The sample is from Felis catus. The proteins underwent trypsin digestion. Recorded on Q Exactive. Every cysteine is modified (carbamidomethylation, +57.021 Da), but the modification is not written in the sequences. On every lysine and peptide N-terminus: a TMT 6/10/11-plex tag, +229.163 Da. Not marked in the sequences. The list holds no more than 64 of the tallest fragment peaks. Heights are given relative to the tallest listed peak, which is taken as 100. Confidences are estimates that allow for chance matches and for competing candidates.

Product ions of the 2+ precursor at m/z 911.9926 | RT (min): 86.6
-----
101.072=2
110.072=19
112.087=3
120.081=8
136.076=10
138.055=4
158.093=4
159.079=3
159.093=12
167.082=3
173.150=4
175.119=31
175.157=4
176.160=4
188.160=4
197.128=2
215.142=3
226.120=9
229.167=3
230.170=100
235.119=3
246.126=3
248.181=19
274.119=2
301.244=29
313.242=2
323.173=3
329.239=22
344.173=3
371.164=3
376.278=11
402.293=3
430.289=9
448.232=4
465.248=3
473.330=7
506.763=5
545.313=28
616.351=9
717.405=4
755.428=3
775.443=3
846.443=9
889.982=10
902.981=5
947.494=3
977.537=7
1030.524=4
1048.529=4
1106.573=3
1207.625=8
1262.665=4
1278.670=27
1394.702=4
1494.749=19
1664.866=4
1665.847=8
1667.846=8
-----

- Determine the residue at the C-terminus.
  That is arginine (R).

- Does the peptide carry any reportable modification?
  None.

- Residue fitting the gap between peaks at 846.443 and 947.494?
  Measured gap 101.051 versus residue mass 101.048: a match to threonine (T).

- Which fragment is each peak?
  175.12 is y1 +R, 448.23 is y3 +SW, 775.44 is y6 +ITI, 977.54 is y8 +TT, 1106.57 is y9 +E, 1207.63 is y10 +T, 1278.67 is y11 +A, 1494.75 is y13 +TD, 329.24 is b1 +V, 430.29 is b2 +T, 545.31 is b3 +D, 616.35 is b4 +A, 717.41 is b5 +T, 846.44 is b6 +E, 947.49 is b7 +T, 1048.53 is b8 +T, 1262.67 is b10 +IT, 158.09 is y1-17, 344.17 is y2-17, 1030.52 is b8-18, 301.24 is a1, 402.29 is a2, 902.98 is precursor-18(2+), 246.13 is int. SW-28, 274.12 is int. SW, 112.09 is Imm-R-17, 159.09 is Imm-W, 230.17 is whole tag

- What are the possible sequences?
  VTDATETTITISWR (near certain, 99%)

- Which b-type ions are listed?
  b1, b2, b3, b4, b5, b6, b7, b8 and b10.